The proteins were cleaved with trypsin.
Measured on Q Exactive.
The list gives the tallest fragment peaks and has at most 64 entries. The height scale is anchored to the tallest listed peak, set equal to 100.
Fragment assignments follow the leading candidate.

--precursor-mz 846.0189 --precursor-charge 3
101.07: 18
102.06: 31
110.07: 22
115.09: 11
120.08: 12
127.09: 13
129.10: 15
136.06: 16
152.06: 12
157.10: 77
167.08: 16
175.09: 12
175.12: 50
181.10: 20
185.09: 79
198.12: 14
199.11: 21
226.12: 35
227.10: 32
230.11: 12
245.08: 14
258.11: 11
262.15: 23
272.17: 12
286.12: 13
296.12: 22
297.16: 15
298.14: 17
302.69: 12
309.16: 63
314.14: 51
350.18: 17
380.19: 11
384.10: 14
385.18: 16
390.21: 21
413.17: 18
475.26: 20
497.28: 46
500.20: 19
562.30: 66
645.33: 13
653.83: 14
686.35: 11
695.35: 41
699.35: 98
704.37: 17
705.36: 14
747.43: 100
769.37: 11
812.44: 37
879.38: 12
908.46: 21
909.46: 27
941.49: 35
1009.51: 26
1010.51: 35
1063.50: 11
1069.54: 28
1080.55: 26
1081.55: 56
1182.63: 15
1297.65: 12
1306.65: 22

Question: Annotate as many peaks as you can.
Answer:
| m/z | ion |
|---|---|
| 175.12 | y(1) +R |
| 262.15 | y(2) +S |
| 475.26 | y(4) +NV |
| 562.30 | y(5) +S |
| 699.35 | y(6) +H |
| 350.18 | y(6)^2 |
| 812.44 | y(7) +I |
| 941.49 | y(8) +E |
| 1069.54 | y(9) +Q |
| 1182.63 | y(10) +L |
| 1297.65 | y(11) +D |
| 185.09 | b(2) +SP |
| 314.14 | b(3) +E |
| 385.18 | b(4) +A |
| 500.20 | b(5) +D |
| 769.37 | y(13)-17^2 |
| 167.08 | b(2)-18 |
| 296.12 | b(3)-18 |
| 157.10 | a(2) |
| 199.11 | internal PE-28 |
| 227.10 | internal PE |
| 230.11 | internal QE-28 |
| 245.08 | internal DE |
| 258.11 | internal QE |
| 298.14 | internal PEA |
| 380.19 | internal EIH |
| 413.17 | internal PEAD |
| 101.07 | Q immonium |
| 102.06 | E immonium |
| 110.07 | H immonium |

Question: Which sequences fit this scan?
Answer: SPEADEAS[Phospho]DQEDLQEIHSNVSR (99%)